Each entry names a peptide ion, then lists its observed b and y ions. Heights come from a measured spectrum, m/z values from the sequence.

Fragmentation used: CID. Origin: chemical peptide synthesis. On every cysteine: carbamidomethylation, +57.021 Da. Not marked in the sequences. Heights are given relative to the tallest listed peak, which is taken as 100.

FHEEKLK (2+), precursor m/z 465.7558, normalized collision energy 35
<pre>
147.113/15 y1
259.171/3 y4^2+
260.197/17 y2
272.114/14 b4^2+
285.135/99 b2
323.692/15 y5^2+
336.161/9 b5^2+
388.292/66 y3
392.222/85 y6^2+
392.703/85 b6^2+
414.177/22 b3
517.334/31 y4
543.220/17 b4
646.377/100 y5
671.315/16 b5
783.436/28 y6
784.399/64 b6
</pre>

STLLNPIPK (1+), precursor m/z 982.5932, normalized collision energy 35
<pre>
302.171/5 b3
357.250/2 y3
415.255/10 b4
454.302/100 y4
529.298/21 b5
568.345/32 y5
626.351/37 b6
681.429/13 y6
739.435/73 b7
794.513/13 y7
836.488/16 b8
895.561/1 y8
</pre>

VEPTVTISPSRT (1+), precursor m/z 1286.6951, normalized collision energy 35
<pre>
363.199/1 y3
427.219/1 b4
460.251/1 y4
526.287/1 b5
547.283/2 y5
627.335/1 b6
660.367/1 y6
740.419/1 b7
761.415/2 y7
827.451/1 b8
860.484/2 y8
924.504/1 b9
961.531/1 y9
1011.536/1 b10
1058.584/100 y10
1167.637/16 b11
1187.627/2 y11
</pre>

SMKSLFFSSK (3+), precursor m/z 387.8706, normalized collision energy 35
<pre>
147.113/4 y1
161.092/1 y3^2+
174.091/1 b3^2+
219.080/10 b2
234.626/47 y4^2+
274.149/8 b5^2+
308.160/33 y5^2+
321.177/44 y3
347.683/57 b6^2+
364.703/3 y6^2+
408.219/3 y7^2+
421.217/16 b7^2+
434.207/3 b4
464.733/3 b8^2+
468.245/100 y4
472.266/54 y8^2+
508.250/16 b9^2+
537.786/9 y9^2+
547.291/28 b5
615.314/11 y5
694.359/24 b6
728.398/1 y6
815.430/1 y7
841.428/1 b7
</pre>

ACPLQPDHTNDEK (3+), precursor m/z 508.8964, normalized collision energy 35
<pre>
147.113/1 y1
232.075/9 b2
276.155/1 y2
329.128/1 b3
372.170/1 y6^2+
391.182/1 y3
429.683/1 y7^2+
442.212/1 b4
460.208/1 b8^2+
478.209/1 y8^2+
542.239/1 y9^2+
570.270/1 b5
598.781/1 y10^2+
606.273/1 y5
625.267/2 b11^2+
647.307/100 y11^2+
667.323/1 b6
689.788/1 b12^2+
727.322/1 y12^2+
743.332/1 y6
782.350/1 b7
858.359/1 y7
955.412/1 y8
1020.457/1 b9
1083.470/1 y9
</pre>

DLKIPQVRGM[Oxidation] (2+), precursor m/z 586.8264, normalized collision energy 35
<pre>
166.053/1 y1
223.075/1 y2
229.118/9 b2
284.179/1 b5^2+
348.208/1 b6^2+
352.181/2 y6^2+
357.213/8 b3
379.176/2 y3
397.742/1 b7^2+
408.723/1 y7^2+
470.297/45 b4
475.793/2 b8^2+
478.244/1 y4
529.313/26 y9^2+
567.350/2 b5
606.303/1 y5
695.409/1 b6
703.356/100 y6
794.477/22 b7
816.440/19 y7
944.535/1 y8
950.578/1 b8
1007.600/1 b9
</pre>

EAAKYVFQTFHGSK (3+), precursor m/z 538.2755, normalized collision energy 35
<pre>
200.613/3 b4^2+
201.087/3 b2
234.145/5 y2
272.124/2 b3
282.145/2 b5^2+
288.150/5 y5^2+
291.166/12 y3
338.674/16 y6^2+
400.219/1 b4
402.704/9 y7^2+
405.213/4 b7^2+
428.225/19 y4
469.243/2 b8^2+
476.238/29 y8^2+
519.766/32 b9^2+
563.282/2 b5
575.294/32 y5
593.301/1 b10^2+
607.304/27 y10^2+
661.830/7 b11^2+
662.351/12 b6
671.351/10 y11^2+
676.341/100 y6
690.341/4 b12^2+
706.870/36 y12^2+
733.857/25 b13^2+
742.388/20 y13^2+
804.400/28 y7
809.419/8 b7
937.478/1 b8
951.468/5 y8
1038.526/1 b9
1185.594/1 b10
1213.600/1 y10
1322.653/1 b11
</pre>

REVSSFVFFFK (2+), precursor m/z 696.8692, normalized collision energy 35
<pre>
280.145/1 b5^2+
286.151/2 b2
294.181/30 y2
353.680/2 b6^2+
385.219/3 b3
403.214/6 b7^2+
441.250/28 y3
461.247/1 y7^2+
472.251/2 b4
476.748/8 b8^2+
550.282/5 b9^2+
554.297/1 y9^2+
559.283/4 b5
588.318/30 y4
623.816/1 b10^2+
687.386/15 y5
706.352/19 b6
805.420/76 b7
834.455/2 y6
921.487/2 y7
952.489/100 b8
1008.519/3 y8
1099.557/94 b9
1107.587/4 y9
1236.630/5 y10
1246.625/42 b10
</pre>